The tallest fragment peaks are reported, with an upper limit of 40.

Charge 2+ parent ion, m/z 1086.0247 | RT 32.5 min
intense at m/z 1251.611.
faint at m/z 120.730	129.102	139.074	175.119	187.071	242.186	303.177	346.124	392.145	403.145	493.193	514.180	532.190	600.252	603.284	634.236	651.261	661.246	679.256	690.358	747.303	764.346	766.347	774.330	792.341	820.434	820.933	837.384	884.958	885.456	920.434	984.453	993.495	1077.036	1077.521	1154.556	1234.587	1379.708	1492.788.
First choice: GETDEFLKPGIFAYGNEQR (very strong, 99%)
Molecular formula: C97H143N25O32; Precursor error: +0.8 ppm; Matched intensity: 87%; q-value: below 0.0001; Source protein: 2,3-bisphosphoglycerate-independent phosphoglycerate mutase (gpmI, B2UMU5); Organism: Akkermansia muciniphila; Observed mass: 2170.035 Da; Stretches of unproven order: G1-E2, T3-D4, G10-I11, G15-E17
Labelled peaks:
175.119 y1 +R
303.177 y2 +Q
603.284 y5 +GNE
766.347 y6 +Y
837.384 y7 +A
984.453 y8 +F
1154.556 y10 +GI
1251.611 y11 +P
1379.708 y12 +K
690.358 y12++
1492.788 y13 +L
820.434 y14++ +F
884.958 y15++ +E
187.071 b2 +GE
403.145 b4 +TD
532.190 b5 +E
679.256 b6 +F
792.341 b7 +L
920.434 b8 +K
1234.587 y11-NH3
514.180 b5-H2O
661.246 b6-H2O
774.330 b7-H2O
651.261 a6
764.346 a7
242.186 internal-LK
346.124 internal-ETD
392.145 internal-DEF
493.193 internal-TDEF
820.933 y14++ isotope
885.456 y15++ isotope

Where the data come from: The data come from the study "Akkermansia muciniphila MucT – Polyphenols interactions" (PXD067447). Sample organism: Akkermansia muciniphila ATCC BAA-835. The sample: strain: MucT (ATCC BAA-835); material: cells; medium: basal medium; treatment: vehicle control; time: 21 h. Proteolysis was carried out with trypsin. Spectra from Orbitrap Exploris 480, fragmentation method HCD.